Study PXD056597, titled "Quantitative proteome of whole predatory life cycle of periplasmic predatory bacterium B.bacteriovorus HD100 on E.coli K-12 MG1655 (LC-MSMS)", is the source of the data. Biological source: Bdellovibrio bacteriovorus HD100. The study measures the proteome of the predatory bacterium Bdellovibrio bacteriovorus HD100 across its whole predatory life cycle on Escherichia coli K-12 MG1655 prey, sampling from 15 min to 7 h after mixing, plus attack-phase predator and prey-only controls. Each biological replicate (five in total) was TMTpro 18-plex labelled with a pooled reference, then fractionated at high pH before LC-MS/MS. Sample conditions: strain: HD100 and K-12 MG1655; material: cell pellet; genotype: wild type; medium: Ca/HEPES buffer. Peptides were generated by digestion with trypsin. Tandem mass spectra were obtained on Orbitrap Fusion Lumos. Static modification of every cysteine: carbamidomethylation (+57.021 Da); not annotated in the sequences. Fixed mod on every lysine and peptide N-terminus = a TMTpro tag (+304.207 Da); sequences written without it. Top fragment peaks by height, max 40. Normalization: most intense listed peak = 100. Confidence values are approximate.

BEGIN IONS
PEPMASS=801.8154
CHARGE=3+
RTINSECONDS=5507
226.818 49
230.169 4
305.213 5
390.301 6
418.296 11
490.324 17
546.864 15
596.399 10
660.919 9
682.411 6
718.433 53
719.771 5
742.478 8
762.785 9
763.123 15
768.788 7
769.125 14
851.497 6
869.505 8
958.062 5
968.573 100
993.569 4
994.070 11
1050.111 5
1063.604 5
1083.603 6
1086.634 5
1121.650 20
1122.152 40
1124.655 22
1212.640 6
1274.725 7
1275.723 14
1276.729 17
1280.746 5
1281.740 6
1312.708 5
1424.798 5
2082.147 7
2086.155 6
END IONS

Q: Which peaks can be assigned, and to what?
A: tag ion 305.213, a1 390.301, b1 418.296, b3++ 490.324, b4++ 546.864, b5++ 596.399, b6++ 660.919, b7++ 718.433, y6 742.478, y8 968.573, y14++ 993.569, y9 1083.603, y10 1212.640, y12 1424.798

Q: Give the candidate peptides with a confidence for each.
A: IKELVEDPERLLLEV
Probability: 0.99

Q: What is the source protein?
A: Dihydrolipoyllysine-residue succinyltransferase component of 2-oxoglutarate dehydrogenase complex (sucB, Q6MJP1), residues 405 to 419.